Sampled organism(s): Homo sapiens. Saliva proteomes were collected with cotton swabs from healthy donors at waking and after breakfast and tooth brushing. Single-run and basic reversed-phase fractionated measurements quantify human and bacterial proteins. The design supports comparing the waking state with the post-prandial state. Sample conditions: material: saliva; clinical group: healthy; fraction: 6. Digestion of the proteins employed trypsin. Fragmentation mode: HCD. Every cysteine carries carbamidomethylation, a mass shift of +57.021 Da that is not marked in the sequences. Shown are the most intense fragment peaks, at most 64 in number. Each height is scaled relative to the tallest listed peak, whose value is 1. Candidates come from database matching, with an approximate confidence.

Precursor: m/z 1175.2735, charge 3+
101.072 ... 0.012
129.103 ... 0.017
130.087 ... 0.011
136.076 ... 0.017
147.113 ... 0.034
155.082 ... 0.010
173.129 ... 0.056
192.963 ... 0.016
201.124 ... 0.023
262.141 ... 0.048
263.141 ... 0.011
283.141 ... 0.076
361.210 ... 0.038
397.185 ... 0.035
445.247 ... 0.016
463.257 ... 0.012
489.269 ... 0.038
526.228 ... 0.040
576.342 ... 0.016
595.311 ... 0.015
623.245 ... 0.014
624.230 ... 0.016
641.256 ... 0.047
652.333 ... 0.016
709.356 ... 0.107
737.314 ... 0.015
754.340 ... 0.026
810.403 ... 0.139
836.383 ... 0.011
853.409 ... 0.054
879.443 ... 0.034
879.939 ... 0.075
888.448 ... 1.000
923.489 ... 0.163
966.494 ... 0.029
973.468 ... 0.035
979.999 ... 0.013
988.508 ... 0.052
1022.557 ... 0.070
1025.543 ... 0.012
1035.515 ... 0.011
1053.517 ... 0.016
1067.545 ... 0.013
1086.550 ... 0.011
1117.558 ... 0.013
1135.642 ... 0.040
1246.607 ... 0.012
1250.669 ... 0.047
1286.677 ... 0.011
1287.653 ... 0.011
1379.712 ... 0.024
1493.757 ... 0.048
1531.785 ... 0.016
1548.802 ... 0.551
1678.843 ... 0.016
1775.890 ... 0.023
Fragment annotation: 888.448 [y16(2+)]; 1548.802 [b13]; 923.489 [y8]; 810.403 [y7]; 709.356 [y6]; 283.141 [internal-PGQ]; 879.939 [y16-17(2+)]; 1022.557 [y9]; 173.129 [internal-SL-28]; 988.508 [y18(2+)]; 1493.757 [y13]; 262.141 [y2]; 641.256 [internal-PGQNED]; 1250.669 [y11]; 526.228 [internal-PGQNE]; 1135.642 [y10]; 361.210 [y3]; 489.269 [y4]; 397.185 [internal-PGQN]; 879.443 [y16-18(2+)]; 147.113 [y1]; 1379.712 [y12]; 1775.890 [y16]; 201.124 [internal-SL]; 129.103 [y1-18]; 136.076 [immonium Y]; 1678.843 [y15]; 1531.785 [b13-17]; 652.333 [y5]; 979.999 [y18-17(2+)]; 101.072 [a2]; 130.087 [y1-17]; 155.082 [internal-PG]
Proposed peptide: AGDNKYM(+15.99)HLKVFKSLPGQNEDLVLTGYQVDK
Match confidence: almost certain, 99%
Modified residues: oxidation on M7
Elemental formula: C157H247N41O49S
Theoretical neutral mass: 3522.7817 Da
Precursor mass error: +4.8 ppm
Protein's organism: Homo sapiens
Measured neutral mass: 3522.799 Da
Residues the ladder does not order: A1-K13, S14-L15, G17-Q18